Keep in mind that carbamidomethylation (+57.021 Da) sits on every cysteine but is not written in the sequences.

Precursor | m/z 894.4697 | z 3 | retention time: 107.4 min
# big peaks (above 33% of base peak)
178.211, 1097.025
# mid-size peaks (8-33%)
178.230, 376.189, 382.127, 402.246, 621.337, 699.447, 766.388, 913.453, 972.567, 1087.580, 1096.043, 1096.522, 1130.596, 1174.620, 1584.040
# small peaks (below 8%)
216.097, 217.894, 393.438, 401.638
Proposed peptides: {"GIFETK[GG]FLSQIESDCLALLQVR": 0.60}
Observed mass: 2680.387 Da
Fragment ions:
402.25: y3
699.45: y6
972.57: y8
1087.58: y9
1174.62: y10

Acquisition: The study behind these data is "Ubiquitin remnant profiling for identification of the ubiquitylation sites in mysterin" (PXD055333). The sample comes from Homo sapiens. Sample details: strain: HEK293T; material: cells; genotype: mysterin RING finger and RZ finger mutant (H4014N/H4509A) overexpression; extract: K-ε-GG ubiquitin remnant peptide enrichment. The proteins underwent trypsin digestion. The instrument in this experiment was Orbitrap Fusion Lumos; ions were fragmented by HCD.